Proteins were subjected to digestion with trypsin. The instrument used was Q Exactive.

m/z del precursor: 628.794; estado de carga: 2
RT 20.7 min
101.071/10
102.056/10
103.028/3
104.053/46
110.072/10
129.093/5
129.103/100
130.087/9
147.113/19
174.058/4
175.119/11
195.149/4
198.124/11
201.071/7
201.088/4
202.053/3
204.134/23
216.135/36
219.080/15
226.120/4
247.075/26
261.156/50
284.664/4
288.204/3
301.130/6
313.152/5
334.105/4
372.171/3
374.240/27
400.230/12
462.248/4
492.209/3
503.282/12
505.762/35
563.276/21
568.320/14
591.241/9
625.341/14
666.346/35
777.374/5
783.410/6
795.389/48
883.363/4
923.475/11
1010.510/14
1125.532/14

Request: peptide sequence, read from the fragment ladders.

A precursor at m/z 628.794 with charge 2+ means a neutral mass of 1255.573 Da.

y ions in order from the C-terminus, measured from water plus a proton (19.018):
y1 147.113: +128.095 = K
y2 204.134: +57.021 = G
y3 261.156: +57.022 = G
y4 374.240: +113.084 = L/I
y5 503.282: +129.042 = E
y6 666.346: +163.064 = Y
y7 795.389: +129.043 = E
y8 923.475: +128.086 = K
y9 1010.510: +87.035 = S
y10 1125.532: +115.022 = D
From the final y ion to the full peptide (MH+): 131.05 = M

b ladder, read from the N-terminal end, beginning with a proton (1.007):
b2 247.075: +246.068 = tentatively D + M, order unknown
b3 334.105: +87.030 = S
b5 591.241: +257.136 = tentatively A + W, or E + K, or R + T, order unknown

The sequence assigned to this spectrum is MDSKEYELGGK, and its computed mass is 1255.575 Da. The steps do not tell L from I, so the letters chosen there are not shown by the ladders.

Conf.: 99%
What each peak is: {"102.06": "immonium E", "104.05": "immonium M", "129.10": "y1-H2O", "130.09": "y1-NH3", "147.11": "y1", "198.12": "int(SK-H2O)", "204.13": "y2", "216.14": "int(SK)", "219.08": "a2", "247.08": "b2", "261.16": "y3", "334.11": "b3", "374.24": "y4", "462.25": "y8^2", "503.28": "y5", "505.76": "y9^2", "563.28": "y10^2", "591.24": "b5", "666.35": "y6", "777.37": "y7-H2O", "795.39": "y7", "923.48": "y8", "1010.51": "y9", "1125.53": "y10"}